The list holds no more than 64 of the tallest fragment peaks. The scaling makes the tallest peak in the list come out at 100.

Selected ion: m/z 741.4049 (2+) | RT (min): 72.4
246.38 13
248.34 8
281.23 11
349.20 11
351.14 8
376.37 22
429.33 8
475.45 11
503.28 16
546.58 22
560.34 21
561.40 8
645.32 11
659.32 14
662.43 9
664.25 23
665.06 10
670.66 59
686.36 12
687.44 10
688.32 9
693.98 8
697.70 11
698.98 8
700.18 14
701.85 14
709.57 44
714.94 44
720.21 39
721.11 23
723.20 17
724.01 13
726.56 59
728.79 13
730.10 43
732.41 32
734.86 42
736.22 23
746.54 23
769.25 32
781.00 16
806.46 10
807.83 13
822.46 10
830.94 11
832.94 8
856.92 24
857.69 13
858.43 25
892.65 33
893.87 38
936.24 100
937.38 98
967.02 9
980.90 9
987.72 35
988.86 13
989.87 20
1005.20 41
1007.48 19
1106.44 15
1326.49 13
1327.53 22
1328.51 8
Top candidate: [+229.1629]-GSSC[+57.0215]DTVAVK[+229.1629] - near certain
Molecular formula: C56[13C]8H110N14[15N]2O21S; Bonds covered: 5 of 9; Neutral mass: 1480.795 Da; Order taken from the database: G1-D5
Annotated peaks: 376.37 y1 | 475.45 y2 | 546.58 y3 | 645.32 y4 | 732.41 parent-18^2 | 736.22 b5 | 746.54 y5 | 936.24 b7 | 1007.48 b8 | 1106.44 b9

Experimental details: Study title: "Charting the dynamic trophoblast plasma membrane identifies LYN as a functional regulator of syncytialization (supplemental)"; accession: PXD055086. The sample under study is from Homo sapiens. Sample details: extract: streptavidin enrichment of proximity-biotinylated plasma membrane proteins. Digestion protease: trypsin. Fragmentation was carried out by CID, with Orbitrap Fusion Lumos as the instrument. The fragment scans are low resolution (about ±0.5 m/z).